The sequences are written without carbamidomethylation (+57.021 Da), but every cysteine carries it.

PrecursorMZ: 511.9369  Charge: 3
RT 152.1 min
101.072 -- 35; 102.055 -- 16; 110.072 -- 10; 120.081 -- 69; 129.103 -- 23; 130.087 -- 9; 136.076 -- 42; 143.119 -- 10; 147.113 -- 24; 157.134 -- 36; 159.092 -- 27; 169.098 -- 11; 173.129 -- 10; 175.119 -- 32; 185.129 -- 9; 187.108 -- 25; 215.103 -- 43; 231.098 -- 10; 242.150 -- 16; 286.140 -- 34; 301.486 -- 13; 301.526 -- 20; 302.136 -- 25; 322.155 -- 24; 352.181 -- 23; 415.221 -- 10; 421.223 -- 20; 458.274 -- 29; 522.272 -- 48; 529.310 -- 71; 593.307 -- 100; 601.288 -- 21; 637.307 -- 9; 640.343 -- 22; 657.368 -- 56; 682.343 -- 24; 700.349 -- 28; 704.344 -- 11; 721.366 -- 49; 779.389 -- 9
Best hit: VDALTEALQATVM(+15.99)R
Match confidence: 0.99
Mods: oxidation on M13
Elemental formula: C64H112N18O23S
Mass error: +1.3 ppm
Share of listed intensity explained: 70%
Backbone bonds with an ion: 9 of 13
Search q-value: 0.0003
Measured neutral mass: 1532.789 Da
Order taken from the database: V1-D2, L4-A7
Fragment matches:
101.072: imm(Q)
102.055: imm(E)
157.134: internal-AL-CO
175.119: y(1)
185.129: internal-AL
187.108: a(2)
215.103: b(2)
231.098: internal-TE
242.150: internal-LQ
286.140: b(3)
302.136: internal-TEA
322.155: y(2)
352.181: y(6)-H2O++
415.221: internal-ALTE
421.223: y(3)
458.274: y(4)-CH4SO
522.272: y(4)
529.310: y(5)-CH4SO
593.307: y(5)
657.368: y(6)-CH4SO
682.343: b(7)-H2O
700.349: b(7)
704.344: y(6)-NH3
721.366: y(6)

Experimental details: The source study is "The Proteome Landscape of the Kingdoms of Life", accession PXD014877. The sample: organism: Gallus gallus; fraction: high-pH fraction 7. Digestion was done with trypsin. The mass spectrometer used was Q Exactive, with HCD as the fragmentation method.